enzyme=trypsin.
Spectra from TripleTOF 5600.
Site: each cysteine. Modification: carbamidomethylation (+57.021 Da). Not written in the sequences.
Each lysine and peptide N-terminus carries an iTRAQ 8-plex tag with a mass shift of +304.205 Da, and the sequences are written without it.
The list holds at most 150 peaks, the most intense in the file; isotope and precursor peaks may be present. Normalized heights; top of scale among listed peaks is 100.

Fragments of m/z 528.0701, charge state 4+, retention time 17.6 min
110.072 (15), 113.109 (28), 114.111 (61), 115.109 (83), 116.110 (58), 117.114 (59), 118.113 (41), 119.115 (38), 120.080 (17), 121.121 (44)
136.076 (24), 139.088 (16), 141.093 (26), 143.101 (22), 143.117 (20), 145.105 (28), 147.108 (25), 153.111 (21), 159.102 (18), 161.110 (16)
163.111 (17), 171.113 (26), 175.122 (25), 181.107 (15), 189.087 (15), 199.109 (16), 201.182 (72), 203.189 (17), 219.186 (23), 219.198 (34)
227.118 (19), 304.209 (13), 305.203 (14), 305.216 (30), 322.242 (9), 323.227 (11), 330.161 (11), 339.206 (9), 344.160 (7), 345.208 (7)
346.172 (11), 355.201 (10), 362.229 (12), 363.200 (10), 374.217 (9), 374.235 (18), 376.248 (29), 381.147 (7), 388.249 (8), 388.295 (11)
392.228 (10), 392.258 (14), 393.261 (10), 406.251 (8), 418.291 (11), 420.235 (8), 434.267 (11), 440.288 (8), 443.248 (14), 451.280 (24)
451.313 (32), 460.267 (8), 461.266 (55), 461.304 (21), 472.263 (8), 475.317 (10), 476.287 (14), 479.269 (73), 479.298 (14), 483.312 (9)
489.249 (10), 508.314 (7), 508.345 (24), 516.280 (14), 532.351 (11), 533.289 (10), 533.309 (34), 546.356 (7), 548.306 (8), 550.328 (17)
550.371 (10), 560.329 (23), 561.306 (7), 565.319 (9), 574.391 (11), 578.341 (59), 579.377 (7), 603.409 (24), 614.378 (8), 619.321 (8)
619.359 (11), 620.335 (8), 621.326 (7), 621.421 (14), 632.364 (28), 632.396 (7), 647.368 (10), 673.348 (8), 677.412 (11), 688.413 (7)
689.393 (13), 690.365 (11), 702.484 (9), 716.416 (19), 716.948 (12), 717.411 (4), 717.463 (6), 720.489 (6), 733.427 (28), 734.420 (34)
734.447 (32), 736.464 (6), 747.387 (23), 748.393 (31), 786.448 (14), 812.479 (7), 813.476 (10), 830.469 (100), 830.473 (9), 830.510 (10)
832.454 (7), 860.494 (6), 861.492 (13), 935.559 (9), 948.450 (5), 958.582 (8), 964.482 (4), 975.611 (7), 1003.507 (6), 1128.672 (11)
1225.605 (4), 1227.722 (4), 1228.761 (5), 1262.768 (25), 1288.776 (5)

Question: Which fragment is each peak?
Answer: 175.12 is y1, 363.20 is y3, 476.29 is y4, 533.31 is y5, 632.36 is y6, 733.43 is y7, 830.47 is y8, 1262.77 is y9, 688.41 is y10²⁺, 716.95 is y11²⁺, 392.26 is b1, 479.27 is b2, 578.34 is b3, 677.41 is b4, 734.45 is b5, 346.17 is y3-NH3, 516.28 is y5-NH3, 614.38 is y6-H2O, 812.48 is y8-H2O, 813.48 is y8-NH3, 461.27 is b2-H2O, 560.33 is b3-H2O, 716.42 is b5-H2O, 451.28 is a2, 550.37 is a3, 355.20 is int(PTVG), 603.41 is int(GIK), 702.48 is int(VGIK), 305.22 is whole tag, 113.11 is tag reporter, 114.11 is tag reporter, 115.11 is tag reporter, 116.11 is tag reporter, 117.11 is tag reporter, 118.11 is tag reporter, 119.12 is tag reporter, 121.12 is tag reporter, 717.41 is b5-H2O 13C, 717.46 is y11²⁺ 13C

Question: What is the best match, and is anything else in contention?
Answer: SSVVGIKPTVGLTSR
Conf.: almost certain

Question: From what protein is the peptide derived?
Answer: Amidase domain-containing protein (Ahy_A03g016451, A0A445E3H1), residues 224 to 238; it is shared, with other genes numbering 1.

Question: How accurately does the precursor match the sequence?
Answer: m/z calculated: 528.0767. Resulting error: -12.6 ppm.

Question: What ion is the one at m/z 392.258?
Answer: The ion b1 gives the peak at m/z 392.258; it corresponds to the first residue (S), charge 1+.

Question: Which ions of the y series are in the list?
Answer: y1, y3, y4, y5, y6, y7, y8, y9, y10 and y11.